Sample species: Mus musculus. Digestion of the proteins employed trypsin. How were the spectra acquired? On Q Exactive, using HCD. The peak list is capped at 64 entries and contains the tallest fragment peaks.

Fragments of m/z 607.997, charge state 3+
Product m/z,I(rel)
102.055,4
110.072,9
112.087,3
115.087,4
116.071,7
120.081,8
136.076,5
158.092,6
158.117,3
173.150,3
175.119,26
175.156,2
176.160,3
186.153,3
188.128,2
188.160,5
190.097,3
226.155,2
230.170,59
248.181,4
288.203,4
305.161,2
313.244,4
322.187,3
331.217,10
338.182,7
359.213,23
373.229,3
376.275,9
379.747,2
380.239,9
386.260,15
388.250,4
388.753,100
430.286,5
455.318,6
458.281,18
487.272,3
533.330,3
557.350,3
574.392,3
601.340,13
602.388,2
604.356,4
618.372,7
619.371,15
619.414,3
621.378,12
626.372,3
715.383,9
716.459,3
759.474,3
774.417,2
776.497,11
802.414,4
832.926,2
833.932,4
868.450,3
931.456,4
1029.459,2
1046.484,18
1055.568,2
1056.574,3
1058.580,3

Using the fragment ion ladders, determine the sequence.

Taking the precursor at m/z 607.997 with its charge of 3+, we get a neutral mass of 1820.969 Da.

Stepping through the y ions from the C-terminus, beginning from water plus a proton (19.018):
y1 175.119: +156.101 = R
y2 322.187: +147.068 = F
y4 776.497: +454.310 = tentatively K(+229.16) + P, order unknown
Step from the last y ion to MH+: 1045.48 = an unresolved gap

b-ion ladder, read starting at the N-terminus, from a single proton (1.007):
b1 359.213: +358.206 = E with the terminal +229.16
b2 458.281: +99.068 = V
b3 601.340: +143.059 = E(+14.02)
b4 715.383: +114.043 = N
b5 802.414: +87.031 = S
b6 931.456: +129.042 = E
b7 1046.484: +115.028 = D

What the steps support is [TMT6plex]-EVE[Methyl]NSED[gap 454.310]FR; they leave the rest open.

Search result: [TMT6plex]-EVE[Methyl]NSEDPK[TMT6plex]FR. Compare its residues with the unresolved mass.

454.310 = PK[TMT6plex] (calculated 454.311)
The peptide's calculated mass is 1820.967 Da.

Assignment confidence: strong
Peak identities:
m/z 102.055: immonium E
m/z 112.087: immonium R-NH3
m/z 120.081: immonium F
m/z 158.092: y1-NH3
m/z 175.119: y1
m/z 230.170: intact tag
m/z 305.161: y2-NH3
m/z 322.187: y2
m/z 331.217: a1
m/z 359.213: b1
m/z 380.239: y4-NH3++
m/z 388.753: y4++
m/z 430.286: a2
m/z 455.318: internal PK[TMT6plex]
m/z 458.281: b2
m/z 601.340: b3
m/z 602.388: internal PK[TMT6plex]F
m/z 715.383: b4
m/z 759.474: y4-NH3
m/z 774.417: a5
m/z 776.497: y4
m/z 802.414: b5
m/z 931.456: b6
m/z 1029.459: b7-NH3
m/z 1046.484: b7